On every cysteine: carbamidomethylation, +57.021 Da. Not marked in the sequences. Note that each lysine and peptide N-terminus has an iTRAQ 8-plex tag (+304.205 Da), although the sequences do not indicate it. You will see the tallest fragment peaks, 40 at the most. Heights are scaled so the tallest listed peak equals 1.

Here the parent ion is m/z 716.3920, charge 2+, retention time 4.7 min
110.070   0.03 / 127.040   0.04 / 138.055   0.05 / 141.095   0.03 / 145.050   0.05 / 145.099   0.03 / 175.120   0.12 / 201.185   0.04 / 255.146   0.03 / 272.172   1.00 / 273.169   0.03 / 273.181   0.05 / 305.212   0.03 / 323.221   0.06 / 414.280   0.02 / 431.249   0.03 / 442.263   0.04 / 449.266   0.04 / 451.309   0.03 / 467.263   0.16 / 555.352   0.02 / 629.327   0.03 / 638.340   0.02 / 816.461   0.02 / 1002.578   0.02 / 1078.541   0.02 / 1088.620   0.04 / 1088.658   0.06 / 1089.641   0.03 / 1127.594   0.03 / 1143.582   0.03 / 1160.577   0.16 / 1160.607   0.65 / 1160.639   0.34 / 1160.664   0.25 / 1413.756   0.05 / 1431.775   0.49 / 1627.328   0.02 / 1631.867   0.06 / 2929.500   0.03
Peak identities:
ion	m/z
y1+	175.120
y2+	272.172
b2+	449.266
b8+	1160.607
y2-NH3+	255.146
b2-H2O+	431.249
b8-NH3+	1143.582
whole tag	305.212
Best match: GSPETIRDPR
Probability correct: 0.65
Also possible: GSPETLRDPR (confidence 0.25)
Mass alone cannot separate the I and L versions.
Precursor neutral mass: 1430.769 Da

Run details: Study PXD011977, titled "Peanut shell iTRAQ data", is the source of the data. This sample is of Arachis hypogaea origin. Recorded for this sample: run type: fraction series; material: shell; extract: high-pH reversed-phase peptide fraction; itraq channels: mixed treatment conditions. Digestion protease: trypsin. Measured on TripleTOF 5600.